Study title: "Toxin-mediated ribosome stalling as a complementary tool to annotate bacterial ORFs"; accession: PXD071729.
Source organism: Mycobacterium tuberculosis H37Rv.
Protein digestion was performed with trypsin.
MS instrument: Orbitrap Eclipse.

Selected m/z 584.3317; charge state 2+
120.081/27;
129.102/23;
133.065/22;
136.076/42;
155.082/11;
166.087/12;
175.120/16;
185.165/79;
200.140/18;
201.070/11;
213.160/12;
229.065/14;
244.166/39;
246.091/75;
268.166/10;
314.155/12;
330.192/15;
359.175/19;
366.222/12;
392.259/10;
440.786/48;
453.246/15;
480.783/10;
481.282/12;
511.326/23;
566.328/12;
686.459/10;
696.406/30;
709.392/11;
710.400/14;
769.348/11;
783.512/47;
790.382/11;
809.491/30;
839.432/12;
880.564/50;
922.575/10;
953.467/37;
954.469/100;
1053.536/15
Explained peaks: y1-H2O 129.102 | b2-NH3 229.065 | y2 244.166 | b2 246.091 | int PGI 268.166 | b3 359.175 | y5 511.326 | y7 696.406 | y8 809.491 | y9 922.575
Proposed peptide: MNIIANPGIPK (99%)
Modifications: none | Chemical formula: C52H90N14O14S | Matched intensity: 28% | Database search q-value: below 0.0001 | Organism: Mycobacterium tuberculosis | Stretches of unproven order: M1-N2, A5-N6, P7-I9, P10-K11